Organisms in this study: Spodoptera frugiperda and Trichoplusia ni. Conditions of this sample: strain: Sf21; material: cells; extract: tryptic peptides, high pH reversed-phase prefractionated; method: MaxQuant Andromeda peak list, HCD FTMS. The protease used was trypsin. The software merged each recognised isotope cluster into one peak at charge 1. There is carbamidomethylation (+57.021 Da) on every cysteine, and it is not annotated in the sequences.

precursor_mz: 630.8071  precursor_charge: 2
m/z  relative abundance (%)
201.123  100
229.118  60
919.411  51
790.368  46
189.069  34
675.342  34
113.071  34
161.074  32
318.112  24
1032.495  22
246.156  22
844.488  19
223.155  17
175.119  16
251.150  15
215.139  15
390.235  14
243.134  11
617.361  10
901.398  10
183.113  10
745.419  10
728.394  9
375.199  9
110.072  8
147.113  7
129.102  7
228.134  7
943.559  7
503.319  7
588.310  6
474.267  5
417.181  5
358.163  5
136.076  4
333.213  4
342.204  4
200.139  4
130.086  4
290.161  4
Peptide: DLLEDSNVEAR (99%)
Modified residues: none | Calculated monoisotopic mass: 1259.5994 Da | Mass error: +0.2 ppm | Intensity explained: 58% | Backbone bonds with an ion: 9 of 10 | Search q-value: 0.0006 | Observed mass: 1259.600 Da | Stretches of unproven order: D1-L2
Peaks accounted for:
y1 175.119
a2 201.123
internal-LE-28 215.139
b2 229.118
internal-LE 243.134
y2 246.156
b3 342.204
internal-LED 358.163
y3 375.199
y4 474.267
y5 588.310
y6 675.342
y7 790.368
y8-18 901.398
y8 919.411
y9 1032.495